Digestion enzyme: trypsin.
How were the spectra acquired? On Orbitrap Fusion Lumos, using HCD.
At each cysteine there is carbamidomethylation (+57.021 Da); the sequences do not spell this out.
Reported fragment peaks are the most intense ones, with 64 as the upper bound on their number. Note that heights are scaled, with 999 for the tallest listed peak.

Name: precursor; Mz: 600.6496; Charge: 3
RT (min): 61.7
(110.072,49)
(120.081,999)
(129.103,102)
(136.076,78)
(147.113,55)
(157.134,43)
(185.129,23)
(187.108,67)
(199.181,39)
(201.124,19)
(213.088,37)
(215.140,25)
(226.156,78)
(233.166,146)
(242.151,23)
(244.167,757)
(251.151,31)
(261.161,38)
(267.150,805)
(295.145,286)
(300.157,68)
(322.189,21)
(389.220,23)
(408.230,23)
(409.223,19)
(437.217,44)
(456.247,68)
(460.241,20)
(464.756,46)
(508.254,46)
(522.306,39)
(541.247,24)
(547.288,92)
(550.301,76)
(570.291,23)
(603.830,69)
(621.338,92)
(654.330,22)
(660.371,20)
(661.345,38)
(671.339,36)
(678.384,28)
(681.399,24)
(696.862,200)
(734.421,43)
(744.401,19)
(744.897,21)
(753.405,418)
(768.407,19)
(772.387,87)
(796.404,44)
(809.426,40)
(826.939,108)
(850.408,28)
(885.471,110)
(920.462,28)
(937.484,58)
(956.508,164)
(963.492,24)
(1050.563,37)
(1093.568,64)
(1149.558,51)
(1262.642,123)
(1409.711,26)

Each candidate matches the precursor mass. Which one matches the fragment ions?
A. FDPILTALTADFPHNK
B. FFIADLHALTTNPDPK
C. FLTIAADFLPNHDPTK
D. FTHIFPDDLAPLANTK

B; FFIADLHALTTNPDPK.

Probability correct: 99%
Peaks accounted for:
mz,ion
120.081,immonium F
267.150,a2
244.167,y2
753.405,y14²⁺
295.145,b2
696.862,y13²⁺
956.508,y9
885.471,y8
826.939,y15²⁺
129.103,y1-H2O
547.288,y10²⁺
772.387,y7
226.156,y2-H2O
603.830,y11²⁺
300.157,IAD internal
456.247,y4
1093.568,y10
147.113,y1
110.072,immonium H
437.217,ADLH internal
157.134,IA-CO internal
661.345,y12²⁺
213.088,PD internal
671.339,y6
251.151,LH internal
215.140,LT internal
408.230,b3
185.129,IA internal
570.291,y5
744.897,y14-NH3²⁺
322.189,LHA internal
744.401,y14-H2O²⁺
Looks chimeric with: FIQMFADVVK (2+), giving b2 261.161, b3 389.220, y6 678.384, y7 809.426, y8 937.484, y9 1050.563